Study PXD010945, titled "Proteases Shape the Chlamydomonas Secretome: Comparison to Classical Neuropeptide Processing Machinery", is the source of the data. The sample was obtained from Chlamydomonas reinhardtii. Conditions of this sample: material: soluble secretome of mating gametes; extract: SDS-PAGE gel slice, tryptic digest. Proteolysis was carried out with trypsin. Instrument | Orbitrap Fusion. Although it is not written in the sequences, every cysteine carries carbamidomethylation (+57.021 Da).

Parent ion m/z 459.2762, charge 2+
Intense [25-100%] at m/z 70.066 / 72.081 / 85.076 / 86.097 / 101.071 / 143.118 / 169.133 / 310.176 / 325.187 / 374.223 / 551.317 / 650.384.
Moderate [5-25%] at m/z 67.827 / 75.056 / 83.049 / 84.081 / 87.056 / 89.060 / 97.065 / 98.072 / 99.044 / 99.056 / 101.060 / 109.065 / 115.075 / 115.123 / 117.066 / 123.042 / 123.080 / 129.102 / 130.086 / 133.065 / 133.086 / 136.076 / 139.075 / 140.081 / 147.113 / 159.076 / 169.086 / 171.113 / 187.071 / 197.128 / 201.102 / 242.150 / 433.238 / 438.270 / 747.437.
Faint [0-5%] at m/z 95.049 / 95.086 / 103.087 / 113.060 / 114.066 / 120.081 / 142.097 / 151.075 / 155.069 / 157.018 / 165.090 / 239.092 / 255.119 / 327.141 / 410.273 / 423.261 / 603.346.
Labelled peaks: Imm-P at 70.066, Imm-V at 72.081, Imm-K-NH3 at 84.081, Imm-L/I at 86.097, y1-H2O+ at 129.102, y1-NH3+ at 130.086, Imm-Y at 136.076, a2+ at 143.118, y1+ at 147.113, int(PV-CO) at 169.133, b2+ at 171.113, int(PV) at 197.128, int(GAI) at 242.150, y2+ at 310.176, int(PVGA) at 325.187, y7++ at 374.223, y3+ at 423.261, int(PVGAI) at 438.270, y5+ at 551.317, y6+ at 650.384, y7+ at 747.437
Top candidate: GLPVGAIYK
Posterior probability: 0.99
Modified residues: none | Chemical formula: C44H72N10O11 | Error: -0.4 ppm | Bond coverage: 6 of 8 | Precursor neutral mass: 916.538 Da